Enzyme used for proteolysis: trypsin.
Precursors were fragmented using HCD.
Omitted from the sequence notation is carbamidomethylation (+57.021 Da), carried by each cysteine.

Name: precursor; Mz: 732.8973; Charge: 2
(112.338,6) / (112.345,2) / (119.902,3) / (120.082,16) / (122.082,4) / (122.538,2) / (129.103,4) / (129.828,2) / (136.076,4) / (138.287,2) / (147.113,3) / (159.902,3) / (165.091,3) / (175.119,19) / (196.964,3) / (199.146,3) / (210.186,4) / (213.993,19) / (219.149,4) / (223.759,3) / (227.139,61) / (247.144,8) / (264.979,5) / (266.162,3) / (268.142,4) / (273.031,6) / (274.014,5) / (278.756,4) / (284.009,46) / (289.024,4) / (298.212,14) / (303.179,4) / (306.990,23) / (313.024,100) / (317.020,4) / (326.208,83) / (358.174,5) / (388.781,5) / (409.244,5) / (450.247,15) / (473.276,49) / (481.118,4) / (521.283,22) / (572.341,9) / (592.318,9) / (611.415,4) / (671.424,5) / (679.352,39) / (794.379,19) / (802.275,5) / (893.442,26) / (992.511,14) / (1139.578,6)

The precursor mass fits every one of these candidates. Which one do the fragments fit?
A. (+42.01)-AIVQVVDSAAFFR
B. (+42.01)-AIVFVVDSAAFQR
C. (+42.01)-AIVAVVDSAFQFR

B fits best.

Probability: 0.99
Identified fragments: 120.08 -> F immonium; 175.12 -> y1; 199.15 -> a2; 219.15 -> int(VF-28); 227.14 -> b2; 247.14 -> int(VF); 298.21 -> a3; 303.18 -> y2; 326.21 -> b3; 450.25 -> y3; 473.28 -> b4; 521.28 -> y4; 572.34 -> b5; 592.32 -> y5; 671.42 -> b6; 679.35 -> y6; 794.38 -> y7; 893.44 -> y8; 992.51 -> y9; 1139.58 -> y10